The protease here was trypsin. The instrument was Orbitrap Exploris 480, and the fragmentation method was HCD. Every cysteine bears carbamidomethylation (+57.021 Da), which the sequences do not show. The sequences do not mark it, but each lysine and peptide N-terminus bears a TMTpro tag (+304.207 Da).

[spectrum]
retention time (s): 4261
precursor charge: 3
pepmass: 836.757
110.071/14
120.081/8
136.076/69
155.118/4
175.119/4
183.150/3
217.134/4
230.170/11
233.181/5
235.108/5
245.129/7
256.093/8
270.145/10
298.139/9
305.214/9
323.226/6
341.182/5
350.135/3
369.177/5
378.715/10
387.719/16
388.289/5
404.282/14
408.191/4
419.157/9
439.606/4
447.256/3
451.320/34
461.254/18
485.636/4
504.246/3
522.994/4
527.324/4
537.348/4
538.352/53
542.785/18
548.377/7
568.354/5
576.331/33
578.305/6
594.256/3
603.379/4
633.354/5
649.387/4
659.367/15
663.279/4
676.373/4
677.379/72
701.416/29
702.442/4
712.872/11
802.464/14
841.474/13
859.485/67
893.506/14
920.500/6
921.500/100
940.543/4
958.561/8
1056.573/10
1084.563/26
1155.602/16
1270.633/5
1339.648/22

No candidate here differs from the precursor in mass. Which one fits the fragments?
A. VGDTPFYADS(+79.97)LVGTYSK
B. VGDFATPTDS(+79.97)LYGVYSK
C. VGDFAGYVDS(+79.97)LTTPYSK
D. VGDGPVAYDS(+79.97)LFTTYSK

A

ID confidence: 99%
Identified fragments: y1 = 451.32, y2 = 538.35, y3 = 701.42, y4 = 802.46, y5 = 859.49, y6 = 958.56, b1 = 404.28, b3 = 576.33, b4 = 677.38, b6 = 921.50, b7 = 1084.56, b8 = 1155.60, b9 = 1270.63, y5-H2O = 841.47, y6-H2O = 940.54, b4-H2O = 659.37, b10-H3PO4 = 1339.65, a4 = 649.39, a6 = 893.51, a7 = 1056.57, int. PF-CO = 217.13, int. YA = 235.11, int. PF = 245.13, int. YAD = 350.14, int. PFY = 408.19, int. PFYAD = 594.26, F immonium = 120.08, Y immonium = 136.08, cleaved tag = 305.21